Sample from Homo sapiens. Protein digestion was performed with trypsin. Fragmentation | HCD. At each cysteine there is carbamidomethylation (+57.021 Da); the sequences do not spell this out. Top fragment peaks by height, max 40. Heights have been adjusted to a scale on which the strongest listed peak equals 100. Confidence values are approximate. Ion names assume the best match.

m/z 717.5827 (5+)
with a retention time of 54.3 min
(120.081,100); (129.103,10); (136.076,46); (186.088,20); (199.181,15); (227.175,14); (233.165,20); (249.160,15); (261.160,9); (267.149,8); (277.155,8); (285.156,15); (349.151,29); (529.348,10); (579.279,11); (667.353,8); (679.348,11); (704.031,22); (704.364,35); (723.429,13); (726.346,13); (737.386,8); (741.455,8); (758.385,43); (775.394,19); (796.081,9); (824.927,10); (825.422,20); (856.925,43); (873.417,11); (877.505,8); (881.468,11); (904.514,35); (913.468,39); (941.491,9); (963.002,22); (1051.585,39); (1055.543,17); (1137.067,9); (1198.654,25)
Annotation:
120.08  imm F
136.08  imm Y
856.93  y14 2+
758.39  y19 3+
1051.59  b9
913.47  y15 2+
904.51  b8
704.36  y18 3+ isotope
349.15  internal YGQ
1198.65  b10
963.00  y16 2+
704.03  y18 3+
233.17  internal FI-CO
825.42  y14-CH4SO 2+ isotope
186.09  internal GQ
775.39  y13 2+
1055.54  y18 2+
285.16  internal GQV
199.18  a2
249.16  internal IY-CO
227.18  b2
723.43  y6
881.47  y15-CH4SO 2+
824.93  y14-CH4SO 2+
529.35  y4
796.08  y20 3+
1137.07  y19 2+
941.49  y8
261.16  internal FI
667.35  y11 2+
277.16  internal IY
877.51  y8-CH4SO
741.46  b7
Peptide matches:
#1 ILVKETGYFFIYGQVLYTDKTYAM(ox)GHLIQR | secure, 99%
Mods: oxidation on M24
Cleavages seen: 15 of 29
Measured neutral mass: 3582.877 Da
Order taken from the database: V3-G7, G13-Q14, T18-D19, K20-Y22, A23-M24, G25-H26, L27-R30